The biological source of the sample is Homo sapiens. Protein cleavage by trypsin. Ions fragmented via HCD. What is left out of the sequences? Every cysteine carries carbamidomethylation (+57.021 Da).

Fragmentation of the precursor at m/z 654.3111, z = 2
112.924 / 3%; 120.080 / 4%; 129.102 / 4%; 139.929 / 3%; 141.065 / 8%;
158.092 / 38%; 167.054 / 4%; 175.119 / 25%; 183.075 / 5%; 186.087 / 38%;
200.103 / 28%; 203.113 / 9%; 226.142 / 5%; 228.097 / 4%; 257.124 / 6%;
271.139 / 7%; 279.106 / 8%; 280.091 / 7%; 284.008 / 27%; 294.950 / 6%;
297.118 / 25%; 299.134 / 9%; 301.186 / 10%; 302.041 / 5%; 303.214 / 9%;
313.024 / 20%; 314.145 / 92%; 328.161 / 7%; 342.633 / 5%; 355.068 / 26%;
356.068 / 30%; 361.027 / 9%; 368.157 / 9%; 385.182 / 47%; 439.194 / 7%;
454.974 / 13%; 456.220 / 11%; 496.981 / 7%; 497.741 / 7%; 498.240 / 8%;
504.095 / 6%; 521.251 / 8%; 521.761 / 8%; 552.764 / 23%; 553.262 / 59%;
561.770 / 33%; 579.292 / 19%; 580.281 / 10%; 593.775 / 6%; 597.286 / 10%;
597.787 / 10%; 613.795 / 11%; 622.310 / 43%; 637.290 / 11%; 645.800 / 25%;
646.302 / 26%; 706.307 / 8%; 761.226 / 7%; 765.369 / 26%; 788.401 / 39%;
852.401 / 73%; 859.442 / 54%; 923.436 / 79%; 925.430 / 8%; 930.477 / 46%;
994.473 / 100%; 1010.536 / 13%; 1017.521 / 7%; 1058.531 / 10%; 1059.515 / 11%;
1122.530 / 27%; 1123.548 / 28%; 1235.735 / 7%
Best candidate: NAQAASWEM(+15.99)KR - 99%
Calculated monoisotopic mass: 1306.6088 Da | Mass error: -0.9 ppm | Matched intensity: 73% | Bond coverage: 9 of 10 | Species: Homo sapiens | Residues whose order the peaks leave open: E8-M9
Fragment ions: 175.12 [y(1)], 303.21 [y(2)], 579.29 [y(4)], 765.37 [y(5)], 852.40 [y(6)], 923.44 [y(7)], 994.47 [y(8)], 497.74 [y(8)++], 1122.53 [y(9)], 561.77 [y(9)++], 597.29 [y(10)++], 186.09 [b(2)], 314.15 [b(3)], 385.18 [b(4)], 456.22 [b(5)], 788.40 [y(6)-CH4SO], 859.44 [y(7)-CH4SO], 930.48 [y(8)-CH4SO], 1058.53 [y(9)-CH4SO], 552.76 [y(9)-H2O++], 553.26 [y(9)-NH3++], 297.12 [b(3)-NH3], 368.16 [b(4)-NH3], 439.19 [b(5)-NH3], 158.09 [a(2)], 622.31 [p-CH4SO++], 645.80 [p-NH3++], 200.10 [internal-AQ], 271.14 [internal-AQA], 498.24 [y(8)++ isotope], 597.79 [y(10)++ isotope], 646.30 [p-NH3++ isotope]